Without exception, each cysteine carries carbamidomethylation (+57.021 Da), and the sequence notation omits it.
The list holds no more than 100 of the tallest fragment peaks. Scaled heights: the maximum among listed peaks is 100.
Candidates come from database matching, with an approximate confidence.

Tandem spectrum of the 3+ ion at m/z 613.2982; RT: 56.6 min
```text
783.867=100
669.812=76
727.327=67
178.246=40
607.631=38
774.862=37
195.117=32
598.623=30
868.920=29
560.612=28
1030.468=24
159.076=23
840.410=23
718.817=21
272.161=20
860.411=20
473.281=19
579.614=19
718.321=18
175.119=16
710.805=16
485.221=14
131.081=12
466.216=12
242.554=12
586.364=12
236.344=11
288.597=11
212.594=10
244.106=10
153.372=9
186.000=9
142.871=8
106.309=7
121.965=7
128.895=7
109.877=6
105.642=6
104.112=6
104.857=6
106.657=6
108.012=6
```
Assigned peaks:
| m/z | ion |
|---|---|
| 783.867 | y13^2 |
| 727.327 | y12^2 |
| 774.862 | y13-H2O^2 |
| 868.920 | y15^2 |
| 560.612 | y14^3 |
| 159.076 | b2 |
| 840.410 | y14^2 |
| 718.817 | y12-NH3^2 |
| 272.161 | b3 |
| 860.411 | y15-NH3^2 |
| 473.281 | y4 |
| 579.614 | y15^3 |
| 718.321 | y12-H2O^2 |
| 175.119 | y1 |
| 131.081 | a2 |
| 586.364 | y5 |
Assignment: TGIIDYGSLMYLGLQR with a calcium ion in place of two protons (+37.947 Da); the site is not settled
Estimated confidence: 40%
Not ruled out: other 60%
Measured neutral mass: 1836.873 Da

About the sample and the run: The sample was obtained from Prevotella intermedia ATCC 25611 = DSM 20706. Digestion was done with trypsin. Source instrument: Orbitrap Fusion Lumos.